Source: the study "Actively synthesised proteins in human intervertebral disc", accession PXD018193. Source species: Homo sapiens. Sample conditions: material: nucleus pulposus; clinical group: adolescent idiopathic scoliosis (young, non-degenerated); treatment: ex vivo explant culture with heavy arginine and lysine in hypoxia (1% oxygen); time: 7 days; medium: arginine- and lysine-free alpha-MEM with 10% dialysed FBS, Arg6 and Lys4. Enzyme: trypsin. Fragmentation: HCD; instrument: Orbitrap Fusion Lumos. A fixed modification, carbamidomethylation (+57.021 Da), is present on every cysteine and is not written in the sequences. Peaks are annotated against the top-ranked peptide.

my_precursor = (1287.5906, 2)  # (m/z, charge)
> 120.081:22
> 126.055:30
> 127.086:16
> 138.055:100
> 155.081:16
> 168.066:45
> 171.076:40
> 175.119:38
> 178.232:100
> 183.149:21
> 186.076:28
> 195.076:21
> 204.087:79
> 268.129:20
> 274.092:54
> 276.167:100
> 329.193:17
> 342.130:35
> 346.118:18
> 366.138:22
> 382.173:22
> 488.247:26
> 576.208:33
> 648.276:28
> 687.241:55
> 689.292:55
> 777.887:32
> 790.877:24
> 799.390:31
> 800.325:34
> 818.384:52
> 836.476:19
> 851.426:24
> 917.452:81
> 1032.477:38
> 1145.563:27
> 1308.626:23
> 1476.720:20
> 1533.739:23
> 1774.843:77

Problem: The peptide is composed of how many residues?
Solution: Residues: 24.

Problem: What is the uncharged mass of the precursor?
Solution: A neutral mass of 2573.167 Da follows from (m/z − 1.00728) × 2.

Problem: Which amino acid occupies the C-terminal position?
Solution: It is arginine (R).

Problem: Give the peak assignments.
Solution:
175.119,y_1
276.167,y_2
488.247,y_4
648.276,y_5
818.384,y_7
917.452,y_8
1032.477,y_9
1145.563,y_10
1308.626,y_11
1476.720,y_13
1533.739,y_14
1774.843,y_17
800.325,b_7
183.149,a_2
342.130,int PED
346.118,int CGQ
687.241,int PEDCGQ

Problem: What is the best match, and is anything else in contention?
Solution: LPEDCGQPGSGPAYLDVGLCPDTR (prob. 99%)